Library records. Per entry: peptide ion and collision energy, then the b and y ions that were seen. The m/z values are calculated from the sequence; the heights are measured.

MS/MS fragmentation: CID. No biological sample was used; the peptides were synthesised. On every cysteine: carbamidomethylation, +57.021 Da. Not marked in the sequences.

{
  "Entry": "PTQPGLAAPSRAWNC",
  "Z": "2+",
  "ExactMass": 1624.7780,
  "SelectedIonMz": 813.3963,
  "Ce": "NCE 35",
  "mzs": [293.091, 327.166, 424.219, 479.171, 481.219, 481.241, 550.208, 573.280, 574.315, 594.325, 650.317, 665.362, 667.354, 706.309, 714.346, 724.376, 736.399, 764.870, 793.341, 833.452, 890.394, 920.484, 961.431, 1032.468, 1076.585, 1145.552, 1147.622, 1202.573, 1299.626, 1333.701, 1427.685, 1447.744, 1528.733],
  "intensities": [52, 149, 16, 54, 28, 28, 35, 5, 12, 148, 263, 361, 99, 147, 215, 241, 264, 37, 21, 15, 787, 13, 506, 410, 23, 64, 110, 39, 999, 130, 23, 12, 6],
  "label": ["y2", "b3", "b4", "y3", "y8++", "b5", "y4", "y10++", "b12++", "b6", "y12++", "b7", "b13++", "y5", "y13++", "b14++", "b8", "y14++", "y6", "b9", "y7", "b10", "y8", "y9", "b11", "y10", "b12", "y11", "y12", "b13", "y13", "b14", "y14"]
}

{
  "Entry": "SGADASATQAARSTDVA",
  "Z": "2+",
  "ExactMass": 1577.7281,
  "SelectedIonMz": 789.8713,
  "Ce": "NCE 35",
  "mzs": [304.150, 331.125, 402.162, 405.198, 489.194, 492.230, 510.259, 544.260, 560.231, 589.294, 638.300, 648.331, 661.279, 682.326, 695.813, 719.368, 745.348, 746.355, 789.337, 860.374, 918.464, 931.412, 1019.512, 1087.513, 1090.549, 1174.545, 1177.581, 1248.618, 1275.592, 1390.619],
  "intensities": [15, 9, 40, 19, 6, 20, 6, 43, 28, 2, 22, 122, 47, 84, 599, 93, 999, 81, 2, 33, 54, 69, 37, 114, 17, 39, 20, 5, 39, 27],
  "label": ["y3", "b4", "b5", "y4", "b6", "y5", "y10++", "b12++", "b7", "y12++", "b14++", "y6", "b8", "y14++", "b15++", "y7", "b16++", "y16++", "b9", "b10", "y9", "b11", "y10", "b12", "y11", "b13", "y12", "y13", "b14", "b15"]
}

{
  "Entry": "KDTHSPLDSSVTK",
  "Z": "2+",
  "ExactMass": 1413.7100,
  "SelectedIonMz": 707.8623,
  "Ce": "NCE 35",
  "mzs": [244.129, 248.160, 345.177, 347.229, 375.206, 390.206, 434.261, 467.248, 482.236, 491.235, 521.293, 569.268, 584.286, 634.810, 636.320, 643.815, 666.321, 749.404, 779.405, 846.457, 894.432, 933.489, 981.464, 1070.548, 1167.564, 1171.595, 1268.612, 1286.622],
  "intensities": [67, 15, 52, 24, 59, 35, 56, 13, 176, 78, 752, 105, 112, 320, 41, 999, 255, 35, 30, 237, 155, 150, 10, 51, 65, 63, 118, 69],
  "label": ["b2", "y2", "b3", "y3", "y7++", "b7++", "y4", "y9++", "b4", "b9++", "y5", "b5", "b11++", "b12++", "y6", "y12++", "b6", "y7", "b7", "y8", "b8", "y9", "b9", "y10", "b11", "y11", "b12", "y12"]
}

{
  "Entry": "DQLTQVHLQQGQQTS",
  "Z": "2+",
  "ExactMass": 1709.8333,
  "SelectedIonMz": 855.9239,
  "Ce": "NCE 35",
  "mzs": [244.093, 335.156, 357.177, 458.225, 463.215, 468.251, 520.236, 532.280, 563.286, 586.283, 596.309, 627.315, 648.295, 677.839, 685.352, 688.849, 734.381, 752.879, 776.353, 798.410, 803.403, 822.410, 889.437, 935.495, 1026.496, 1063.553, 1125.565, 1191.612, 1248.633, 1253.623, 1354.671, 1376.692, 1467.755, 1504.750],
  "intensities": [13, 58, 41, 50, 19, 11, 58, 5, 4, 31, 24, 15, 166, 35, 117, 93, 122, 665, 69, 50, 999, 82, 29, 119, 182, 439, 94, 401, 78, 64, 77, 275, 16, 17],
  "label": ["b2", "y3", "b3", "b4", "y4", "b8++", "y5", "b9++", "y10++", "b5", "b10++", "y11++", "y6", "y12++", "b6", "b12++", "y13++", "b13++", "y7", "y14++", "b14++", "b7", "y8", "b8", "y9", "b9", "y10", "b10", "b11", "y11", "y12", "b12", "y13", "b13"]
}

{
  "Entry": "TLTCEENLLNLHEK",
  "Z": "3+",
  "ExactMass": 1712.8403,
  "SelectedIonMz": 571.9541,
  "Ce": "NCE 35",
  "mzs": [207.111, 215.139, 263.653, 276.155, 316.187, 320.674, 377.216, 413.214, 433.758, 476.217, 526.298, 555.301, 605.260, 619.822, 640.341, 699.838, 719.853, 734.303, 750.362, 753.425, 784.375, 806.904, 848.345, 866.509, 961.430, 980.552, 1074.514, 1109.595, 1188.557, 1238.638, 1301.641, 1398.668],
  "intensities": [2, 52, 2, 9, 6, 6, 11, 11, 9, 7, 46, 28, 6, 23, 47, 93, 13, 6, 999, 37, 16, 17, 9, 8, 8, 3, 1, 2, 1, 2, 1, 1],
  "label": ["y3++", "b2", "y4++", "y2", "b3", "y5++", "y6++", "y3", "y7++", "b4", "y4", "y9++", "b5", "y10++", "y5", "y11++", "b12++", "b6", "y12++", "y6", "b13++", "y13++", "b7", "y7", "b8", "y8", "b9", "y9", "b10", "y10", "b11", "y11"]
}

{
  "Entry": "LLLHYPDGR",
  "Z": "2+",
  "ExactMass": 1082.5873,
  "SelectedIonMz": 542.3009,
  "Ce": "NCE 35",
  "mzs": [175.119, 227.175, 232.140, 304.145, 320.694, 340.259, 347.167, 369.221, 372.675, 426.734, 429.217, 444.220, 455.245, 477.318, 485.759, 607.283, 640.382, 737.434, 744.342, 852.461, 857.426, 909.483, 970.510],
  "intensities": [86, 188, 847, 21, 10, 65, 38, 67, 722, 14, 804, 596, 81, 396, 237, 669, 580, 34, 472, 999, 154, 49, 51],
  "label": ["y1", "b2", "y2", "y5++", "b5++", "b3", "y3", "b6++", "y6++", "b7++", "y7++", "y4", "b8++", "b4", "y8++", "y5", "b5", "b6", "y6", "b7", "y7", "b8", "y8"]
}

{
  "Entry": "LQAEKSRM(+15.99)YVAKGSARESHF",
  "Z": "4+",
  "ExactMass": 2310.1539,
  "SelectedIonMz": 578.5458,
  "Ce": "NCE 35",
  "mzs": [166.086, 242.150, 271.824, 278.468, 303.145, 313.187, 320.836, 329.182, 363.853, 373.683, 375.190, 390.177, 396.876, 407.233, 417.199, 442.230, 445.709, 451.230, 480.750, 493.598, 500.242, 509.757, 519.220, 522.608, 545.275, 546.287, 552.275, 562.282, 570.325, 594.810, 611.816, 623.984, 647.335, 657.357, 666.999, 670.346, 675.321, 676.341, 690.678, 711.382, 716.032, 733.364, 739.893, 746.358, 783.409, 813.458, 818.927, 833.390, 890.411, 1005.015, 1018.506, 1089.544],
  "intensities": [31, 144, 9, 3, 13, 39, 7, 13, 6, 12, 5, 49, 9, 41, 12, 36, 62, 19, 43, 14, 39, 48, 93, 63, 44, 672, 123, 19, 620, 58, 24, 225, 38, 27, 351, 185, 54, 80, 999, 138, 670, 250, 8, 32, 16, 8, 3, 22, 90, 8, 8, 11],
  "label": ["y1", "b2", "b7+++", "y7+++", "y2", "b3", "b8+++", "b6++", "y10+++", "y6++", "b9+++", "y3", "y11+++", "b7++", "y7++", "b4", "y8++", "y12+++", "b8++", "b13+++", "y13+++", "y9++", "y4", "b14+++", "y10++", "b15+++", "y14+++", "b9++", "b5", "y11++", "b10++", "y16+++", "b11++", "b6", "y17+++", "b18+++", "y5", "y12++", "y18+++", "b12++", "b19+++", "y19+++", "b13++", "y6", "b14++", "b7", "b15++", "y7", "y8", "b18++", "y9", "y10"]
}

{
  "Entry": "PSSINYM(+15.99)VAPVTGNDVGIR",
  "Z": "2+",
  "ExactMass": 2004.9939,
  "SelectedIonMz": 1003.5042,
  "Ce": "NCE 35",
  "mzs": [288.203, 345.224, 385.208, 444.293, 499.251, 514.280, 549.799, 559.320, 599.333, 662.314, 673.363, 730.384, 754.382, 809.350, 811.404, 831.432, 867.946, 908.418, 911.462, 930.500, 954.978, 979.455, 1027.553, 1076.508, 1098.590, 1175.577, 1197.659, 1276.624, 1333.646, 1344.694, 1447.689, 1507.757, 1562.716, 1621.800, 1661.784, 1734.884, 1821.916, 1831.890],
  "intensities": [2, 26, 9, 69, 28, 7, 1, 18, 5, 54, 21, 89, 3, 23, 14, 197, 5, 129, 12, 20, 4, 281, 999, 6, 523, 61, 147, 34, 9, 143, 12, 67, 43, 70, 23, 9, 1, 22],
  "label": ["y2", "y3", "b4", "y4", "b5", "y10++", "y11++", "y5", "y12++", "b6", "y6", "y7", "y14++", "b7", "y15++", "y8", "y16++", "b8", "y17++", "y9", "y18++", "b9", "y10", "b10", "y11", "b11", "y12", "b12", "b13", "y13", "b14", "y14", "b15", "y15", "b16", "y16", "y17", "b18"]
}

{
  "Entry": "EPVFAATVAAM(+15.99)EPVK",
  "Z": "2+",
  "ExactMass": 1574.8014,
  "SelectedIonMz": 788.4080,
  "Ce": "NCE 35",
  "mzs": [227.103, 246.181, 326.171, 343.234, 381.197, 472.277, 473.239, 481.255, 544.277, 552.292, 615.314, 619.312, 625.826, 675.360, 690.349, 716.361, 723.887, 761.386, 815.430, 860.455, 886.467, 957.504, 961.502, 1032.539, 1103.577, 1104.539, 1233.582, 1250.645, 1330.635, 1349.713, 1429.703, 1446.766],
  "intensities": [2, 4, 15, 120, 8, 99, 46, 12, 46, 16, 81, 184, 21, 42, 433, 58, 57, 999, 86, 284, 84, 62, 458, 400, 198, 98, 66, 72, 8, 13, 77, 26],
  "label": ["b2", "y2", "b3", "y3", "y7++", "y4", "b4", "y9++", "b5", "y11++", "b6", "y5", "y12++", "y13++", "y6", "b7", "y14++", "y7", "b8", "y8", "b9", "b10", "y9", "y10", "y11", "b11", "b12", "y12", "b13", "y13", "b14", "y14"]
}

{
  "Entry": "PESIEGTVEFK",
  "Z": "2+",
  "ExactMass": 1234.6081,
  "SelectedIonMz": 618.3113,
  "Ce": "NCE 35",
  "mzs": [227.103, 294.181, 312.174, 314.135, 405.206, 423.224, 427.219, 461.748, 505.264, 522.292, 556.261, 613.283, 623.340, 680.361, 714.330, 809.404, 813.399, 922.488, 942.441, 1009.520, 1089.510, 1138.563],
  "intensities": [190, 208, 12, 113, 50, 61, 73, 2, 1, 62, 146, 1, 16, 428, 7, 463, 25, 158, 151, 999, 28, 122],
  "label": ["b2", "y2", "y5++", "b3", "y7++", "y3", "b4", "y8++", "y9++", "y4", "b5", "b6", "y5", "y6", "b7", "y7", "b8", "y8", "b9", "y9", "b10", "y10"]
}

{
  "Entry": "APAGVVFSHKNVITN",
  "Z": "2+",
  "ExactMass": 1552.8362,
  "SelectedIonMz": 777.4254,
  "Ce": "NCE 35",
  "mzs": [234.108, 240.134, 297.156, 347.193, 396.224, 413.233, 446.261, 495.293, 497.777, 530.283, 554.799, 560.304, 579.817, 604.333, 629.351, 642.361, 657.862, 660.875, 688.399, 693.380, 711.399, 729.393, 741.907, 825.458, 866.452, 912.490, 994.547, 1059.558, 1108.590, 1158.627, 1207.658, 1257.695, 1314.716, 1320.742, 1385.754, 1421.790],
  "intensities": [20, 10, 36, 22, 102, 3, 12, 106, 15, 10, 52, 21, 13, 325, 12, 62, 88, 999, 104, 90, 483, 47, 43, 69, 68, 124, 85, 186, 28, 145, 164, 7, 15, 124, 11, 3],
  "label": ["y2", "b3", "b4", "y3", "b5", "y7++", "y4", "b6", "b10++", "y9++", "b11++", "y5", "y10++", "b12++", "y11++", "b7", "y12++", "b13++", "y6", "y13++", "b14++", "b8", "y14++", "y7", "b9", "y8", "b10", "y9", "b11", "y10", "b12", "y11", "y12", "b13", "y13", "b14"]
}